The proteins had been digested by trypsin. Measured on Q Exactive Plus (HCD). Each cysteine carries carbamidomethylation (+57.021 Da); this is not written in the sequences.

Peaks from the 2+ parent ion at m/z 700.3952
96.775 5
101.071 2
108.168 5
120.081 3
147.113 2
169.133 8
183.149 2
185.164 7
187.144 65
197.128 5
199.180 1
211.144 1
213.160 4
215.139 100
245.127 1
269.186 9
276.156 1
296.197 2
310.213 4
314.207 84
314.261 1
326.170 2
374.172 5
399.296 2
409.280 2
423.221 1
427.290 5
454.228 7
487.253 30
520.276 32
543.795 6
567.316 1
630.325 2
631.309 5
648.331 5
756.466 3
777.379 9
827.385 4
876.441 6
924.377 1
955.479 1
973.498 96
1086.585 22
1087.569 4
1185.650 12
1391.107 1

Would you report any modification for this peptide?
No, none to report.

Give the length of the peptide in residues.
Residues: 12.

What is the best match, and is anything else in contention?
TLVLPVEQPFEK, probability 0.99

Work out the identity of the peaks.
y(1) 147.11, y(2) 276.16, y(3) 423.22, y(4) 520.28, y(5) 648.33, y(6) 777.38, y(7) 876.44, y(8) 973.50, y(8)(2+) 487.25, y(9) 1086.59, y(9)(2+) 543.80, y(10) 1185.65, b(2) 215.14, b(3) 314.21, b(4) 427.29, y(5)-H2O 630.33, y(5)-NH3 631.31, y(8)-H2O 955.48, b(2)-H2O 197.13, b(3)-H2O 296.20, b(4)-H2O 409.28, a(2) 187.14, a(4) 399.30, internal LP-CO 183.15, internal LV-CO 185.16, internal LP 211.14, internal LV 213.16, internal PF 245.13, internal VLP 310.21, internal PVE 326.17, internal PFE 374.17, internal PVEQ 454.23, immonium Q 101.07, immonium F 120.08

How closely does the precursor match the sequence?
From the calculated m/z, 700.3952, an error of 0.0 ppm follows.

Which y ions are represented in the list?
y1, y2, y3, y4, y5, y6, y7, y8, y9 and y10.

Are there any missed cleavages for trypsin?
None were missed.